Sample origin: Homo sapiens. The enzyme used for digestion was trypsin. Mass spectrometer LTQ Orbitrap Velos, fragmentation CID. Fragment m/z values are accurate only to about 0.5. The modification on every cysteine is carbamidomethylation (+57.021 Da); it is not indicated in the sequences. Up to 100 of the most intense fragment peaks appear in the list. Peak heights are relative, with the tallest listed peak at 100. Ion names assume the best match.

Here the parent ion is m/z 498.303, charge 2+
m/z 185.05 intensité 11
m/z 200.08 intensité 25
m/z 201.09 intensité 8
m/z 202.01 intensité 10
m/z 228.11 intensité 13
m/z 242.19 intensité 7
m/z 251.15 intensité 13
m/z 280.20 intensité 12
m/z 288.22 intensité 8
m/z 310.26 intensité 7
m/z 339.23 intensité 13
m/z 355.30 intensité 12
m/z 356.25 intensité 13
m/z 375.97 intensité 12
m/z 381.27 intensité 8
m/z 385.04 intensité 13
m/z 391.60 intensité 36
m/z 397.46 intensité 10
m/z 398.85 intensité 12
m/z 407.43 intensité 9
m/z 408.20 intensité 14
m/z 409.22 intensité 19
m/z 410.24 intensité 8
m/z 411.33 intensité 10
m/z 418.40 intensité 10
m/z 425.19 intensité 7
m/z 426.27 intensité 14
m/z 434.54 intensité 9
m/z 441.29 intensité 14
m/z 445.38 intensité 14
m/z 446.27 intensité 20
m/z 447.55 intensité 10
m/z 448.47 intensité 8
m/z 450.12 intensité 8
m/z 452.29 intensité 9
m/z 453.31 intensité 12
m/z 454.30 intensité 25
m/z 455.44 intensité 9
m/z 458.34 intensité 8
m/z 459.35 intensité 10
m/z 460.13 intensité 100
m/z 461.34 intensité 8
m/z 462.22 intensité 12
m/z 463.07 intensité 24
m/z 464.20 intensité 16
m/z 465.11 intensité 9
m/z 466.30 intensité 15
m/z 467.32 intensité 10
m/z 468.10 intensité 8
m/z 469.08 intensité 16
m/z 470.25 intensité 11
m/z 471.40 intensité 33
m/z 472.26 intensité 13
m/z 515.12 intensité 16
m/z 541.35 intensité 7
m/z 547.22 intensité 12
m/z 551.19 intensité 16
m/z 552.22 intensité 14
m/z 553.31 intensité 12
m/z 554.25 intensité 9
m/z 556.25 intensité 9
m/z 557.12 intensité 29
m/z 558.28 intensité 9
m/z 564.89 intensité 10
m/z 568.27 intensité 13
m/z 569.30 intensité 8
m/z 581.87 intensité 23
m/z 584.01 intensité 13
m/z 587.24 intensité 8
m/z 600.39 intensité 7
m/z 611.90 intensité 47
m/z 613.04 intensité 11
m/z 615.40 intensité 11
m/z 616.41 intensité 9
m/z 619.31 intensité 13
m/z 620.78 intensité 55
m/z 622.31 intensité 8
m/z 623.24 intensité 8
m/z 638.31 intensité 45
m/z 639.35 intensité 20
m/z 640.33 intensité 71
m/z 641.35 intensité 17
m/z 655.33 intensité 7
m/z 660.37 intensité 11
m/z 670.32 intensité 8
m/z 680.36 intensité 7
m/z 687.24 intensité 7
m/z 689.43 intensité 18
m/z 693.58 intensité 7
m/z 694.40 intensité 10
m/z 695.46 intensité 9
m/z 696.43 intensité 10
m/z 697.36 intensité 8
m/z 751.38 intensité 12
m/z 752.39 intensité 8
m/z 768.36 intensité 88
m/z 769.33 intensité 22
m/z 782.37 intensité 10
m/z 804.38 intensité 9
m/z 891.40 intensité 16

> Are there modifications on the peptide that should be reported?
Yes. The peptide carries the following: a heavy SILAC label on K9.

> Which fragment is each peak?
- 200.08: a2
- 228.11: b2
- 242.19: y2
- 339.23: b3-NH3
- 355.30: y3
- 356.25: b3
- 425.19: b4-H2O
- 454.30: y4
- 455.44: y4 iso1
- 640.33: y6
- 768.36: y7
- 769.33: y7 iso1

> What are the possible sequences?
* NLQSVVLSK(+8) (confidence 0.99)

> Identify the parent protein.
DNA mismatch repair protein Msh2 (MSH2, P43246), residues 74 to 82.

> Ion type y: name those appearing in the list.
y2, y3, y4, y6 and y7.

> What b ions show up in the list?
b2 and b3.